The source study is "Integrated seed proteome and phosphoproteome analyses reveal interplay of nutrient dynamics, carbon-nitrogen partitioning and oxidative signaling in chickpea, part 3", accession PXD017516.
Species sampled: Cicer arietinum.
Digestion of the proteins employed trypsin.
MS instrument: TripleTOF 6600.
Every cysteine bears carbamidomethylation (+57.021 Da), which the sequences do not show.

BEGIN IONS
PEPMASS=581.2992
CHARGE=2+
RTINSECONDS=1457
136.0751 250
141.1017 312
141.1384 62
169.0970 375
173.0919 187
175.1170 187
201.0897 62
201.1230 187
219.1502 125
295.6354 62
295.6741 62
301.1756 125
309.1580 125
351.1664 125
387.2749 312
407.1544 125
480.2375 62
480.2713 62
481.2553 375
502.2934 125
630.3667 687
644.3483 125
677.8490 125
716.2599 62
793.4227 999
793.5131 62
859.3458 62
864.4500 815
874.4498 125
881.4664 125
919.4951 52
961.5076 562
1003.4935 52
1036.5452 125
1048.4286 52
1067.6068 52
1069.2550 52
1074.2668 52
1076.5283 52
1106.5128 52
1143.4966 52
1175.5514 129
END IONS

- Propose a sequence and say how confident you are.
  EAPAYGADVLR (99%)

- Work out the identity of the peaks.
  Imm-Y (136.0751) | internal AP-CO (141.1017) | internal AP (169.0970) | a2 (173.0919) | y1 (175.1170) | b2 (201.0897) | b4-H2O (351.1664) | y3 (387.2749) | internal YGAD (407.1544) | y9²⁺ (481.2553) | y4 (502.2934) | y6 (630.3667) | y7 (793.4227) | y8 (864.4500) | y9 (961.5076)

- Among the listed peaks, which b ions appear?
  b2.

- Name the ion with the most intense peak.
  The peak at m/z 793.4227 is y7: the last 7 residues (YGADVLR), charge 1+.